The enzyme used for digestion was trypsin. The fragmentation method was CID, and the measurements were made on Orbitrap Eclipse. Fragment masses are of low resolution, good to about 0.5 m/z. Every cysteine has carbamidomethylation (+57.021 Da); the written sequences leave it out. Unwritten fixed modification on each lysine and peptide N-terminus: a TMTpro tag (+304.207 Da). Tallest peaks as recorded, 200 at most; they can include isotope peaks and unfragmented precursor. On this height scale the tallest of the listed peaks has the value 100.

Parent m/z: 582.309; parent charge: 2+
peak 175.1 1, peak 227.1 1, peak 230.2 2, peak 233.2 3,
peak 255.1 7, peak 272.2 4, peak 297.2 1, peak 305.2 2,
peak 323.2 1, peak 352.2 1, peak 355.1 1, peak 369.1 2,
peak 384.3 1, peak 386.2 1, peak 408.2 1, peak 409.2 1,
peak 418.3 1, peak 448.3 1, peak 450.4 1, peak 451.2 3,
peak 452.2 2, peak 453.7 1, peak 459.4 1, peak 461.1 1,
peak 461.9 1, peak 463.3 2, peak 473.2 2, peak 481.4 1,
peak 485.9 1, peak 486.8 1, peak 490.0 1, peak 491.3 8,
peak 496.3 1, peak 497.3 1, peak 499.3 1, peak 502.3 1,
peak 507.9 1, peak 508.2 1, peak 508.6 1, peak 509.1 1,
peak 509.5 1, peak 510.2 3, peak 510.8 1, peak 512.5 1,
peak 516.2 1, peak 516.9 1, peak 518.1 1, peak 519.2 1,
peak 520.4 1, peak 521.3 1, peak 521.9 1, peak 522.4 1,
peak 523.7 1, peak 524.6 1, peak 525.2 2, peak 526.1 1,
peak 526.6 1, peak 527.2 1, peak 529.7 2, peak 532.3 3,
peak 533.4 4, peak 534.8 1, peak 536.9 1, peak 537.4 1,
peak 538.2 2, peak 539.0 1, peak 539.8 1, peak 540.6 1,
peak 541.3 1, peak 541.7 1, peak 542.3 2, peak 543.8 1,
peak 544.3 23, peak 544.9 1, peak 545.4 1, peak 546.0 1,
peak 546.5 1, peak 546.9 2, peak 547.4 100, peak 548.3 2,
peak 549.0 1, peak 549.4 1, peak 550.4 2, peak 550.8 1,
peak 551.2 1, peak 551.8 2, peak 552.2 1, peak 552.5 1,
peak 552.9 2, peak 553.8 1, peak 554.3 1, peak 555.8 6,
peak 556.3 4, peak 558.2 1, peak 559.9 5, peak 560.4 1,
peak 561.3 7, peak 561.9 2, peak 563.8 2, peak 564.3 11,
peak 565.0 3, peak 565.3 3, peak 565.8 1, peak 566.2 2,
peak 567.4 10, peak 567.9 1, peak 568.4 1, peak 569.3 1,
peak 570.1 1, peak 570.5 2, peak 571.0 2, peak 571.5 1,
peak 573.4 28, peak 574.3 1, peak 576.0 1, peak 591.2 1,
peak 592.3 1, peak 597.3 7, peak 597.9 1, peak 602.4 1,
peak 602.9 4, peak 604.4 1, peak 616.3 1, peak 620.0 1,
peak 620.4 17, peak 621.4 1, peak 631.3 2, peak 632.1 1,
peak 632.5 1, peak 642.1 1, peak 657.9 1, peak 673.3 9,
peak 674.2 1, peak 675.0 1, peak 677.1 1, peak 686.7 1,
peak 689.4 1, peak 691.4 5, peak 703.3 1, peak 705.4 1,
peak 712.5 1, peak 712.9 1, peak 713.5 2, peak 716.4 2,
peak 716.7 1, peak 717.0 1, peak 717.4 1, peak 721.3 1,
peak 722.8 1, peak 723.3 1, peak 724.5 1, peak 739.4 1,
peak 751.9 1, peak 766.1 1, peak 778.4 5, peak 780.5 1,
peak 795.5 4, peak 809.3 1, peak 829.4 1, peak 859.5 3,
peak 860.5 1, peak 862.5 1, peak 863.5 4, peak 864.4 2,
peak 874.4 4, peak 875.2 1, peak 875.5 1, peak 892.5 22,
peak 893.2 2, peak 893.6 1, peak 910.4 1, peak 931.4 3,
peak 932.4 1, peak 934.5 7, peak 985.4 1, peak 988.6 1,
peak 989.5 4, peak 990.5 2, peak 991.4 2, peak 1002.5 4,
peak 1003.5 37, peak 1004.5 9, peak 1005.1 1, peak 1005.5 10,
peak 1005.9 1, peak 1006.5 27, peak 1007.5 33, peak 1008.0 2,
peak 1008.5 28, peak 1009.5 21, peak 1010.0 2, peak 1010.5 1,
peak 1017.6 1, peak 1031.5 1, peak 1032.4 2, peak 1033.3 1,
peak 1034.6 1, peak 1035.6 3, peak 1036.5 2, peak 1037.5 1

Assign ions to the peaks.
255.1 y2-17, 272.2 y2, 463.3 a1, 491.3 b1, 544.3 y5, 573.4 precursor-18^2, 620.4 b2, 621.4 b2 13C, 673.3 y6 or b3-18, 691.4 b3, 778.4 b4, 874.4 b5-18, 892.5 b5, 989.5 b6, 990.5 b6 13C

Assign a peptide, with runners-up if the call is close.
WEASNPR (very strong, 99%)

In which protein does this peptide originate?
Radical SAM domain protein (KY5_6968c, A0A291QKE9), residues 348 to 354.

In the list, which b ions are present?
b1, b2, b3, b4, b5 and b6.

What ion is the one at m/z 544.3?
The peak at m/z 544.3 comes from y5, that is, the last 5 residues (ASNPR), charge 1+.